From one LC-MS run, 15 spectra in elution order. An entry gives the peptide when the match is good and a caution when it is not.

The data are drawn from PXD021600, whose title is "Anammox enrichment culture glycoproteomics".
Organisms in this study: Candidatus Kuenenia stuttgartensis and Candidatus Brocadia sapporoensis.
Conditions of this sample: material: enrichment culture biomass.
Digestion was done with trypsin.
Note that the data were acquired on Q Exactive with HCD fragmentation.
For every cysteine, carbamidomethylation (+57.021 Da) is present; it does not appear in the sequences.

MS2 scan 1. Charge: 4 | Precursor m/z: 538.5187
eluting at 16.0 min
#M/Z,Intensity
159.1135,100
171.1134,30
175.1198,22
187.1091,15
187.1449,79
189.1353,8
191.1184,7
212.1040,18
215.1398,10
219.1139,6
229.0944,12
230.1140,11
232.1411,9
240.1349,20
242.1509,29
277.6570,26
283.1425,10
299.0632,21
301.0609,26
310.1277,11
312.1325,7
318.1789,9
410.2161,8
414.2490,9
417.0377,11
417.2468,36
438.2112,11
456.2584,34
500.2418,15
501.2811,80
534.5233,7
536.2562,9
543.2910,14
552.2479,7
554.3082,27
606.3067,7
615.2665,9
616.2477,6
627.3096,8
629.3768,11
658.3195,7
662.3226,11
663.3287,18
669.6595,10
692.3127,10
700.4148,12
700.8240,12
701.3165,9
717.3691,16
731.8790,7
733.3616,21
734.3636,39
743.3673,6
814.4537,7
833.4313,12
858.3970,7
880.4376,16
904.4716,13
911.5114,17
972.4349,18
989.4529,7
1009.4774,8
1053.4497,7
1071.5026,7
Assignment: SVTQAHPAM(ox)ANDPNAKPTGAR isolated at M+1, 85%
Fragment assignments: a2 (159.1135), y1 (175.1198), b2 (187.1091), internal TGA-H2O (212.1040), internal TGA (230.1140), internal PNA (283.1425), internal TQAH (438.2112), y9++ (456.2584), y5 (501.2811), internal PAM(ox)AND (616.2477), y6 (629.3768), y7 (700.4148), y8 (814.4537), y9 (911.5114)

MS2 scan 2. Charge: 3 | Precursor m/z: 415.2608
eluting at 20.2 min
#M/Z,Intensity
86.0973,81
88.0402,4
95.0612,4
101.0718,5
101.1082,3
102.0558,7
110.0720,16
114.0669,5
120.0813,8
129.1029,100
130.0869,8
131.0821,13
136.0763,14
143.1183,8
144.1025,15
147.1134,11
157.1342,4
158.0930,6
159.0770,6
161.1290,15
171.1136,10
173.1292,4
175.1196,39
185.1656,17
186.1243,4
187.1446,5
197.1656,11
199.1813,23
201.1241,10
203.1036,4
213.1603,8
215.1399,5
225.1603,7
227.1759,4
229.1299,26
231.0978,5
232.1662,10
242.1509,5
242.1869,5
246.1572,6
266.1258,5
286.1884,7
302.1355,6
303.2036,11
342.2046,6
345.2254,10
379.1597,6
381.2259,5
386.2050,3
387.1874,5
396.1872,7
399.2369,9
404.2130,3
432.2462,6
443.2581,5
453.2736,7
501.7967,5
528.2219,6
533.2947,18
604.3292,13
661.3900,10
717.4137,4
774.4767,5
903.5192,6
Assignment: unassigned

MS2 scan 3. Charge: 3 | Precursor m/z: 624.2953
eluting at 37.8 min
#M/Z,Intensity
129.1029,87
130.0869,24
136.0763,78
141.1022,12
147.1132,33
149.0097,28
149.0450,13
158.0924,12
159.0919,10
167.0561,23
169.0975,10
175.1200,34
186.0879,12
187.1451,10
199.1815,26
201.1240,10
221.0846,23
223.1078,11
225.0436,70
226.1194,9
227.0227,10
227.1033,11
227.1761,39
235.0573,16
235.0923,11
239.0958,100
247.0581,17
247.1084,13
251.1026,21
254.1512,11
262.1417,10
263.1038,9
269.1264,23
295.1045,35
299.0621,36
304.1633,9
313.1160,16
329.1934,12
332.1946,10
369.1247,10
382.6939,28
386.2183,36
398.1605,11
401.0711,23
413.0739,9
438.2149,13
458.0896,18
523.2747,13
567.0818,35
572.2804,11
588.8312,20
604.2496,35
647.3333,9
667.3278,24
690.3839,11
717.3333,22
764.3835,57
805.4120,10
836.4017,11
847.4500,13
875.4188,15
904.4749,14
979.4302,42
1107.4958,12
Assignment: NRDW(diox)LFDQPGSHGPGR, 85%
Fragment assignments: y1-NH3 (158.0924), immonium W (159.0919), y1 (175.1200), y5++ (262.1417), y3 (329.1934), y8++ (382.6939), y4 (386.2183), y9-NH3++ (438.2149), y5 (523.2747), b4 (604.2496), y7 (667.3278), b5 (717.3333), y8 (764.3835), y9-NH3 (875.4188), b7 (979.4302), b8 (1107.4958)

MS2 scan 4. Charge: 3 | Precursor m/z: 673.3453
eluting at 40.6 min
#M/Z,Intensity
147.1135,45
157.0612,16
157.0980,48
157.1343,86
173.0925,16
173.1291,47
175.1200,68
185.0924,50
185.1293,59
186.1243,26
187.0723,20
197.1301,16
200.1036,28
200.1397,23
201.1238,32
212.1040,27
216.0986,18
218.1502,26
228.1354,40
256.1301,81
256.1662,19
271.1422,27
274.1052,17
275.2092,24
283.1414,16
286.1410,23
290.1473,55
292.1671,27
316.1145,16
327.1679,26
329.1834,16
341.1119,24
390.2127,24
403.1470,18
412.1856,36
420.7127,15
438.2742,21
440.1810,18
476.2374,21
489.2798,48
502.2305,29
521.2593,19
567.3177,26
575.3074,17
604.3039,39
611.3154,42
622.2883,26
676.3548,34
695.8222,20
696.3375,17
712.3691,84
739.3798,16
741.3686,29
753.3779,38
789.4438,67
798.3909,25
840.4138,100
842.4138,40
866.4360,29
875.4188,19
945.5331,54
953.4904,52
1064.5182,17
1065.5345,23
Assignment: (fo)-QVAKPNAEAQLSGEEYKK, 90%
Fragment assignments: y1 (147.1135), b1 (157.0612), b4++ (228.1354), b2 (256.1301), internal SGE (274.1052), y2 (275.2092), internal PNA (283.1414), internal GEE (316.1145), b3 (327.1679), internal QLS (329.1834), internal SGEE (403.1470), internal PNAE (412.1856), y7++ (420.7127), y3 (438.2742), y4 (567.3177), y6 (753.3779), y7 (840.4138), b8 (866.4360), y8 (953.4904), y9-NH3 (1064.5182), b10 (1065.5345)

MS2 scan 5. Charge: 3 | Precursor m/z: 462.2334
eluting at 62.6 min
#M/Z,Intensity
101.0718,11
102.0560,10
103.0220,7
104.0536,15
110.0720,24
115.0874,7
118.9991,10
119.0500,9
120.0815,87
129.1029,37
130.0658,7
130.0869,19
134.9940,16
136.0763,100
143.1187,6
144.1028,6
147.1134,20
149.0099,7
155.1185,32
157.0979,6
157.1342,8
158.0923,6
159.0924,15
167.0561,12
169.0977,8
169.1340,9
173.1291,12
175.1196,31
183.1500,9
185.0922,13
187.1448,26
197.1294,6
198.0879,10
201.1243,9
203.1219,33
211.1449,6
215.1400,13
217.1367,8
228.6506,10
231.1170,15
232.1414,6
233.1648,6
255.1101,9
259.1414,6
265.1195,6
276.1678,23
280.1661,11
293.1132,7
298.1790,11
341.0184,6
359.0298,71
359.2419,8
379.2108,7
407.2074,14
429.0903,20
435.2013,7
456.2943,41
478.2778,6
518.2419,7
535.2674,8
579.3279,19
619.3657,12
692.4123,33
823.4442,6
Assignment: YEEETLYPALR isolated at M+1, 80%
Fragment assignments: immonium E (102.0560), immonium Y (136.0763), y1-NH3 (158.0923), y1 (175.1196), y4++ (228.6506), a2 (265.1195), b2 (293.1132), y3 (359.2419), y4 (456.2943)

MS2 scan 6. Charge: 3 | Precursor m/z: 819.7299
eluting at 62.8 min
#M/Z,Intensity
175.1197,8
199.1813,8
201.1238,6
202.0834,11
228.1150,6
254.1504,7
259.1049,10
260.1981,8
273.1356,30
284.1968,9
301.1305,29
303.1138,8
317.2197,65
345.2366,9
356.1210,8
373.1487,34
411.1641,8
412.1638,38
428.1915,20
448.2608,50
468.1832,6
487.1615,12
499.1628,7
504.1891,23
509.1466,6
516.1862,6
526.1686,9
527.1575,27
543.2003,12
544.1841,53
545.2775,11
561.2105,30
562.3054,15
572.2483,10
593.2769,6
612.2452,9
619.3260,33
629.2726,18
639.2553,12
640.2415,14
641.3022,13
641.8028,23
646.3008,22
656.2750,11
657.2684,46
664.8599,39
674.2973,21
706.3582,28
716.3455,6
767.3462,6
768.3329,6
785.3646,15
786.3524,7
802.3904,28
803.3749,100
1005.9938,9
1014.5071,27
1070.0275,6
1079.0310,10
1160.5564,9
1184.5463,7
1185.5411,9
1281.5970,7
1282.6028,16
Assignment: HYEPMENLDHSIFIEQER(me)R, 35%
Fragment assignments: y1 (175.1197), a2 (273.1356), b2 (301.1305), y2 (345.2366), b3-H2O (412.1638), y10++ (664.8599), y16-NH3++ (1005.9938), y16++ (1014.5071), y17-H2O++ (1070.0275), y17++ (1079.0310), y18++ (1160.5564)

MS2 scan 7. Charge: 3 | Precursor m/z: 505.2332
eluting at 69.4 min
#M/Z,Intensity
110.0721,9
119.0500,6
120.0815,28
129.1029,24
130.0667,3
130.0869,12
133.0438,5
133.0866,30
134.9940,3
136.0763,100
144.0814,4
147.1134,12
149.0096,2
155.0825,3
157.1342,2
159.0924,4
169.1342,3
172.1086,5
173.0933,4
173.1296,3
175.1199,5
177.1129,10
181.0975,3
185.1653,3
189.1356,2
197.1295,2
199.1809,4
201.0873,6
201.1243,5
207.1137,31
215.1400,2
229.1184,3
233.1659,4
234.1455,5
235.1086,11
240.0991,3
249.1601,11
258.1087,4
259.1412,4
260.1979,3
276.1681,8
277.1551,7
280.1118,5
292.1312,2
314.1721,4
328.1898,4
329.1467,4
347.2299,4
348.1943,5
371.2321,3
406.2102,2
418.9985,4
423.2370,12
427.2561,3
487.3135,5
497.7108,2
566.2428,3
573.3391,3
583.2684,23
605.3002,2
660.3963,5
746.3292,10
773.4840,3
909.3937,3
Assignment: LYAEQYYCFSR(me), 90%
Fragment assignments: immonium F (120.0815), immonium C(cam) (133.0438), immonium Y (136.0763), y1-NH3 (172.1086), internal AE-CO (173.0933), y1 (189.1356), internal AE (201.0873), internal YA-CO (207.1137), internal YA (235.1086), internal EQ-H2O (240.0991), a2 (249.1601), internal EQ (258.1087), b2-H2O (259.1412), y2 (276.1681), b2 (277.1551), internal QY (292.1312), internal AEQ (329.1467), b3 (348.1943), y3-NH3 (406.2102), y3 (423.2370), y4-NH3 (566.2428), y4 (583.2684), b5 (605.3002), y5 (746.3292), y6 (909.3937)

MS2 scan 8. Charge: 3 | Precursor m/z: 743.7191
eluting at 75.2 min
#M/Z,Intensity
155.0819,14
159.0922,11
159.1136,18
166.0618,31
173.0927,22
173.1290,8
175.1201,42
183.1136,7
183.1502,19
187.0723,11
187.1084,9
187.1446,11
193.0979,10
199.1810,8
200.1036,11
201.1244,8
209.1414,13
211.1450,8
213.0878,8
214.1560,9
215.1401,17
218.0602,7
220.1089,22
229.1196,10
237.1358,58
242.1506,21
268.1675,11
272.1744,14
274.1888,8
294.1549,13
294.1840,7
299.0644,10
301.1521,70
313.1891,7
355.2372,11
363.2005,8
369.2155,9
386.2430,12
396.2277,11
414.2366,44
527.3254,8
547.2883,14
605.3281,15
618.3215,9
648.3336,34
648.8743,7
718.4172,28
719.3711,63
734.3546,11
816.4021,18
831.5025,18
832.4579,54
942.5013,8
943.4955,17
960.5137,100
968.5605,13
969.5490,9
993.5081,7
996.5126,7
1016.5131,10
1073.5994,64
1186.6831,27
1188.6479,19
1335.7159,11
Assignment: VHGPICTQFGYHLIEITSR isolated at M+1, 99%
Fragment assignments: y1 (175.1201), a2 (209.1414), b2 (237.1358), internal GPI (268.1675), b3 (294.1549), y3 (363.2005), y5 (605.3281), y6 (718.4172), y7 (831.5025), y8 (968.5605), y17++ (996.5126), y10 (1188.6479), y11 (1335.7159)

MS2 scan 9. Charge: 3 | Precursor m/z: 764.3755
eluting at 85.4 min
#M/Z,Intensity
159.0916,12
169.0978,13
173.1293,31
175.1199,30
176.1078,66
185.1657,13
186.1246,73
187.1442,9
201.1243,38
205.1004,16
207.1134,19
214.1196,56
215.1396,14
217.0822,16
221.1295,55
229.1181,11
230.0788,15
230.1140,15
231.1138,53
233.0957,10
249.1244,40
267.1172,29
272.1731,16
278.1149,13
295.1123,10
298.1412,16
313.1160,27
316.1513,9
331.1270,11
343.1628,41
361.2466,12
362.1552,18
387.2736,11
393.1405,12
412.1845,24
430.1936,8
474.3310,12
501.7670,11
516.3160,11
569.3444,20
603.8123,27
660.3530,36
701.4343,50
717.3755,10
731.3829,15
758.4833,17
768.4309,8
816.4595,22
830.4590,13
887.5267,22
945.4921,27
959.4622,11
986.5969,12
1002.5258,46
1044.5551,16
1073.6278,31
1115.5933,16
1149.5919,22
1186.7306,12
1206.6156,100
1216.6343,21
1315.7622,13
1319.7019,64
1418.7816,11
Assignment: FTMYNDTVIGFGEDGKE(me)VVR, 70%; else FTMYNDTVIGFGEDGKEVVR(me), 10%
Fragment assignments for the first candidate: internal TV-CO (173.1293), y1 (175.1199), internal GK (186.1246), internal TV (201.1243), internal TM-CO (205.1004), internal DT (217.0822), a2 (221.1295), internal ND (230.0788), b2-H2O (231.1138), internal TM (233.0957), b2 (249.1244), internal MY-CO (267.1172), internal YN (278.1149), internal MY (295.1123), internal DTV-H2O (298.1412), internal NDT-H2O (313.1160), internal DTV (316.1513), internal NDT (331.1270), b3-H2O (362.1552), internal YND (393.1405), internal NDTV (430.1936), y9++ (501.7670), y4 (516.3160), y11++ (603.8123), y12++ (660.3530), y6 (701.4343), y7 (816.4595), y9 (1002.5258), y10 (1149.5919), y11 (1206.6156), y12 (1319.7019), y13 (1418.7816)

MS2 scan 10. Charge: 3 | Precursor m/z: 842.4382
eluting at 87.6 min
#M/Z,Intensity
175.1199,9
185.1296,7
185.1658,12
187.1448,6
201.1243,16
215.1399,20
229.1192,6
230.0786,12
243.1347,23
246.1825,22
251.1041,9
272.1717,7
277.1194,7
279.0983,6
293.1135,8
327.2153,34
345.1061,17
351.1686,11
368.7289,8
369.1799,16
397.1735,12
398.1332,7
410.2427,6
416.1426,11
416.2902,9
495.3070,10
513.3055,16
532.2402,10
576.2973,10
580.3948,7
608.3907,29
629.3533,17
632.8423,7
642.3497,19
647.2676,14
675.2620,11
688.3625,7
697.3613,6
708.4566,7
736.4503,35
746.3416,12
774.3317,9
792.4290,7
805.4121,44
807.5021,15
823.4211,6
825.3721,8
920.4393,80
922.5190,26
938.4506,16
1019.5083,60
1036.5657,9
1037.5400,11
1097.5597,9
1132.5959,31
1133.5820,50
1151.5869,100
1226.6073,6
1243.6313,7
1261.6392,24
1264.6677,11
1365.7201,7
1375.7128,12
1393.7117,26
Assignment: none found

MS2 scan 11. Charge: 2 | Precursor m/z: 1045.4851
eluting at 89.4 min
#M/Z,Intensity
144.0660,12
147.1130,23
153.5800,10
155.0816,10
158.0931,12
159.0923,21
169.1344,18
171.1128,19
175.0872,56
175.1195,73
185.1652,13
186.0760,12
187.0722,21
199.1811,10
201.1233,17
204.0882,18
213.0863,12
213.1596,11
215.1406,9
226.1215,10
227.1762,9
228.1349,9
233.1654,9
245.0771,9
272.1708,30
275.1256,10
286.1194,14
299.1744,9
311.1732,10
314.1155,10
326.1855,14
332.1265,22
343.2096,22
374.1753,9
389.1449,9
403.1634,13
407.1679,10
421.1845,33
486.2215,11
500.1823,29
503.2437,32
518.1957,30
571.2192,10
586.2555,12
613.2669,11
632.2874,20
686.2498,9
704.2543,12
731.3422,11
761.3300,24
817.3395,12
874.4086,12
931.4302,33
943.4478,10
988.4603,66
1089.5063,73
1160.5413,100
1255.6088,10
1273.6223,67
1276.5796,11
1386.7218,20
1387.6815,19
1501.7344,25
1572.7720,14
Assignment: ADW(ox)EADLLATGGIEECPAR, 90%
Fragment assignments: y1-NH3 (158.0931), immonium W (159.0923), internal GI (171.1128), y1 (175.1195), b2 (187.0722), internal LL-CO (199.1811), internal LL (227.1762), internal GGI (228.1349), internal W(ox)E-H2O (314.1155), y3-NH3 (326.1855), internal W(ox)E (332.1265), y3 (343.2096), b3 (389.1449), internal W(ox)EA (403.1634), y4-NH3 (486.2215), b4-H2O (500.1823), y4 (503.2437), b4 (518.1957), b5-H2O (571.2192), y5 (632.2874), b6-H2O (686.2498), b6 (704.2543), y6 (761.3300), b7 (817.3395), y7 (874.4086), y8 (931.4302), y17-H2O++ (943.4478), y9 (988.4603), y10 (1089.5063), y11 (1160.5413), y12-H2O (1255.6088), y12 (1273.6223), y13 (1386.7218), y14 (1501.7344), y15 (1572.7720)

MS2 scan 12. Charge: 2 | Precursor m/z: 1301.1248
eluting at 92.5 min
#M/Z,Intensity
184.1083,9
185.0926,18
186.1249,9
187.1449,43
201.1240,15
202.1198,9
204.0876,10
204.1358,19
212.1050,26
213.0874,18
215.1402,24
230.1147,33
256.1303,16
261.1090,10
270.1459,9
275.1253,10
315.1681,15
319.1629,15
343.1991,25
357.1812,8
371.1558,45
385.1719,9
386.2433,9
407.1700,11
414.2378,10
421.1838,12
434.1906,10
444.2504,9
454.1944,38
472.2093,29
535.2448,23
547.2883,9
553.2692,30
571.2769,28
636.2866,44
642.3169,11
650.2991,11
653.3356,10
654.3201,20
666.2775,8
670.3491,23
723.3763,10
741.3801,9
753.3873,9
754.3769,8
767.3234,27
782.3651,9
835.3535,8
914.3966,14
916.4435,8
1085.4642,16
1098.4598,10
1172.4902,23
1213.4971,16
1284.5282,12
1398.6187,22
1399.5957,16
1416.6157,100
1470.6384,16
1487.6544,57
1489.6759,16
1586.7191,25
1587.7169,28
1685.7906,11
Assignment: TIQTPASDTVVAPFSGNFMTTDDGK isolated at M+1, 99%
Fragment assignments: y2-H2O (186.1249), a2 (187.1449), internal TV (201.1240), internal QT-CO (202.1198), y2 (204.1358), internal QT-H2O (212.1050), b2 (215.1402), internal QT (230.1147), internal PAS (256.1303), internal TPA (270.1459), y3 (319.1629), b3 (343.1991), internal TPAS (357.1812), internal PASD (371.1558), y4 (434.1906), b4 (444.2504), internal PASDT (472.2093), internal PASDTV (571.2769), y6 (636.2866), internal PFSGNF (650.2991), y7 (767.3234), y8 (914.3966), y10 (1085.4642), y11 (1172.4902), y13-H2O (1398.6187), y13-NH3 (1399.5957), y13 (1416.6157), y14-NH3 (1470.6384), y14 (1487.6544), y15 (1586.7191), y15 M+1 (1587.7169), y16 (1685.7906)

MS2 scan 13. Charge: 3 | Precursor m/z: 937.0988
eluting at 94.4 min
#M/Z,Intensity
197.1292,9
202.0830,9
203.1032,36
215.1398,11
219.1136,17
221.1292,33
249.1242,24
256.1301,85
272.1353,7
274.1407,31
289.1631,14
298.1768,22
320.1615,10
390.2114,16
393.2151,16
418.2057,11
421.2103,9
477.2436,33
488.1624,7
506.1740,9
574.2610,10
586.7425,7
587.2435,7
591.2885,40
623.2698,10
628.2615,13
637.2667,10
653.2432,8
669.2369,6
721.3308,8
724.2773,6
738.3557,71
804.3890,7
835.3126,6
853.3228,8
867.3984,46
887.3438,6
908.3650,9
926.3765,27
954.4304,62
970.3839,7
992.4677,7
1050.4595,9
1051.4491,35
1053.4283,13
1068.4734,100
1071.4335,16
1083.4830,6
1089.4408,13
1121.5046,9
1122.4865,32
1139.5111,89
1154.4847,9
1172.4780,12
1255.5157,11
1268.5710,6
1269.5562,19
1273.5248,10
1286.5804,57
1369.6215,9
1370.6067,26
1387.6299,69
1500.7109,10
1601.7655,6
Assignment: ITCTLEDSMEYISSGGATSGTIDGEGR isolated at M+2, 45%
Fragment assignments: b2-H2O (197.1292), b2 (215.1398), y4 (418.2057), y8 (804.3890), y10 (992.4677), b9 (1051.4491)

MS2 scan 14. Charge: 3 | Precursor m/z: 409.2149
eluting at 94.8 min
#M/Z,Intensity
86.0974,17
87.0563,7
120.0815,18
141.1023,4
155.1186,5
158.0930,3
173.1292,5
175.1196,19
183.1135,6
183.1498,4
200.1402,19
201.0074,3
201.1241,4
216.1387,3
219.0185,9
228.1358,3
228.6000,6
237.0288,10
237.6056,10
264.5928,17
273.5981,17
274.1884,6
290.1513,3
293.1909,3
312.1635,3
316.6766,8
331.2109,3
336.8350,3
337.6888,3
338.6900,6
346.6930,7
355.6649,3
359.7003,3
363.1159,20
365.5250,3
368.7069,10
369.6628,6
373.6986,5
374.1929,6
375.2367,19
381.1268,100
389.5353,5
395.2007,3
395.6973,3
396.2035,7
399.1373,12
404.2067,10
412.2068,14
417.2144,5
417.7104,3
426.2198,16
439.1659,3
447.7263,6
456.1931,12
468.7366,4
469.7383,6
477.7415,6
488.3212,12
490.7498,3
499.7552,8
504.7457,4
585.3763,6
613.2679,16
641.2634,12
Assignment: NLFDLPLTVR and a calcium ion in place of two protons (+37.947 Da), position not fixed by the fragments, 90%
Fragment assignments: immonium L/I (86.0974), a1 (87.0563), immonium F (120.0815), y1-NH3 (158.0930), y1 (175.1196), a2 (200.1402), b2 (228.1358), y2 (274.1884), y5++ (293.1909), y3 (375.2367), y7-H2O++ (417.2144), y7-NH3++ (417.7104), y7++ (426.2198), y4 (488.3212), y8-H2O++ (490.7498), y8++ (499.7552), y5 (585.3763), a5 (613.2679), b5 (641.2634)

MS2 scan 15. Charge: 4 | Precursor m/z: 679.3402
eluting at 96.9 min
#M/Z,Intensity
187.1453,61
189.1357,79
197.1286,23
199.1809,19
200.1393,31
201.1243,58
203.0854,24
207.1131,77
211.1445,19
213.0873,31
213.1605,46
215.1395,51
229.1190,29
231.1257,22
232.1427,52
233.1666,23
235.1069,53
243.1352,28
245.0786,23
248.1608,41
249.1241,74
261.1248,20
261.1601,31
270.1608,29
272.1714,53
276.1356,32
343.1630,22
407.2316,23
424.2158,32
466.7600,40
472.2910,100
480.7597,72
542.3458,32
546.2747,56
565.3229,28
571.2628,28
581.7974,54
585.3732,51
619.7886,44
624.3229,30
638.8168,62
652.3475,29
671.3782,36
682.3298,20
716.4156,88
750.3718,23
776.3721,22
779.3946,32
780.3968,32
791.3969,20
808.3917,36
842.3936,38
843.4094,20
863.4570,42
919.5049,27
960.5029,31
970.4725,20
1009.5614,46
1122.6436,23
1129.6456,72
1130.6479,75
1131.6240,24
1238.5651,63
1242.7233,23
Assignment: GRPNHIDGLMANVVPPW(ox)YPEMFR isolated at M+2, 75%; else GRPNHIDGLMANVVPPWYPEM(ox)FR isolated at M+2, 10%
Fragment assignments for the first candidate: b8++ (424.2158), b9++ (480.7597), b10++ (546.2747), y8++ (571.2628), b11++ (581.7974), y9++ (619.7886), b17+++ (624.3229), b12++ (638.8168), y6 (842.3936), b9 (960.5029), y9 (1238.5651)